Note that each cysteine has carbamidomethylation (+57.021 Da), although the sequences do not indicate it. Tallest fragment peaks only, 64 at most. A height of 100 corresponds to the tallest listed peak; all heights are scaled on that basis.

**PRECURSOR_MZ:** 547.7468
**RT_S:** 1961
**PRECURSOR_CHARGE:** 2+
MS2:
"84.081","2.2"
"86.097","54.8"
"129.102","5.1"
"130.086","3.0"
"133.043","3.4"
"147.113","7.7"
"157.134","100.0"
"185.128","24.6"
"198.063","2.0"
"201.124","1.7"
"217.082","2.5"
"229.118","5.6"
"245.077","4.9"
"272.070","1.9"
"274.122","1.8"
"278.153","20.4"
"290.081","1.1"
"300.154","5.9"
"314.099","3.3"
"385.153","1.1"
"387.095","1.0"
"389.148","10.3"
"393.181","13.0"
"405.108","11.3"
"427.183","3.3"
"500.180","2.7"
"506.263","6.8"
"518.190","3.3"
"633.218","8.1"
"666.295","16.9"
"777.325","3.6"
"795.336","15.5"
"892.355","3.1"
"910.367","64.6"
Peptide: ALDECLDMK
Confidence in the match: almost certain, 99%
Modified residues: only the fixed ones
Theoretical neutral mass: 1093.4784 Da
Intensity explained: 95%
Cleavages seen: 7 of 8
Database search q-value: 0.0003
Protein's organism: Sordaria macrospora
Neutral mass: 1093.479 Da
Matched peaks: 84.081 (K-NH3 immonium), 86.097 (L/I immonium), 129.102 (y1-H2O), 130.086 (y1-NH3), 133.043 (C(cam) immonium), 147.113 (y1), 157.134 (a2), 185.128 (b2), 201.124 (LD-CO internal), 217.082 (DE-CO internal), 229.118 (LD internal), 245.077 (DE internal), 272.070 (EC-H2O internal), 274.122 (CL internal), 278.153 (y2), 290.081 (EC internal), 300.154 (b3), 387.095 (DEC-H2O internal), 389.148 (CLD internal), 393.181 (y3), 405.108 (DEC internal), 506.263 (y4), 518.190 (LDEC internal), 666.295 (y5), 777.325 (y6-H2O), 795.336 (y6), 892.355 (y7-H2O), 910.367 (y7)

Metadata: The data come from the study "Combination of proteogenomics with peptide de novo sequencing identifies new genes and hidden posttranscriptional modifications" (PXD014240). The sample is from Sordaria macrospora. The sample: strain: R19027 (wild type); genotype: wild type; genome: PRJNA391581; material: mycelium; time: 7 days; medium: BMM liquid medium; method: trypsin digestion, pH 8. The proteins underwent trypsin digestion.